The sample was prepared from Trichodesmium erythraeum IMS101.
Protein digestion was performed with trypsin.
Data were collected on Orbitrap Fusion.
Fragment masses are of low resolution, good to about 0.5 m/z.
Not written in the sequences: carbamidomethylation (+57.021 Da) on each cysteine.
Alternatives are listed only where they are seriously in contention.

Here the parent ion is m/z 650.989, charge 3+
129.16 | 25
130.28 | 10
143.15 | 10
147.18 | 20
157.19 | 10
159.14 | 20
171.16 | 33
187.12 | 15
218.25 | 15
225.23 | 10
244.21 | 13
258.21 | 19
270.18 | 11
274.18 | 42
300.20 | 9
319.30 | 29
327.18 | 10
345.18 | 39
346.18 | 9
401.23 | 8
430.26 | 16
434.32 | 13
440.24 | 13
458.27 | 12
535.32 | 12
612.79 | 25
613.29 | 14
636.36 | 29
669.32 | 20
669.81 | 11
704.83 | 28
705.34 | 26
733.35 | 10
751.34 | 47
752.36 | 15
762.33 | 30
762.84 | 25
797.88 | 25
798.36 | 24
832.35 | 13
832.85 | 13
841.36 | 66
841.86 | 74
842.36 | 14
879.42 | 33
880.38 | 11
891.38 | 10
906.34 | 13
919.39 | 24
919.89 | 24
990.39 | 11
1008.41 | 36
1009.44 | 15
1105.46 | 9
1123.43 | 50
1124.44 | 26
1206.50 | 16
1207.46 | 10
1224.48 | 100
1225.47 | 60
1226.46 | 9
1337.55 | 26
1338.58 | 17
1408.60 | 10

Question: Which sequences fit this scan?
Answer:
#1 LGVSADALTDEKDTTDTAK [99%]

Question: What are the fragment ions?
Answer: 1224.48 -> y11, 841.86 -> y16(2+), 1225.47 -> y11 isotope, 1123.43 -> y10, 751.34 -> y7, 1008.41 -> y9, 879.42 -> y8, 171.16 -> b2, 762.33 -> y14(2+), 319.30 -> y3, 636.36 -> y6, 704.83 -> y13(2+), 1124.44 -> y10 isotope, 1337.55 -> y12, 797.88 -> y15(2+), 612.79 -> y11(2+), 129.16 -> y1-H2O, 919.89 -> y18(2+), 147.18 -> y1, 669.32 -> y12(2+), 1338.58 -> y12 isotope, 1009.44 -> y9 isotope, 218.25 -> y2, 752.36 -> y7 isotope, 440.24 -> y8(2+), 434.32 -> y4, 535.32 -> y5, 880.38 -> y8 isotope, 270.18 -> b3, 733.35 -> y7-H2O, 143.15 -> a2, 891.38 -> y17(2+), 1408.60 -> y13

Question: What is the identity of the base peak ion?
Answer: At m/z 1224.48 the ion is y11, which denotes the last 11 residues (TDEKDTTDTAK), charge 1+.

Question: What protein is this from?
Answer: Peptidase-like (Tery_1974, Q113U9), residues 744 to 762 (not unique: other genes encoding it, 1).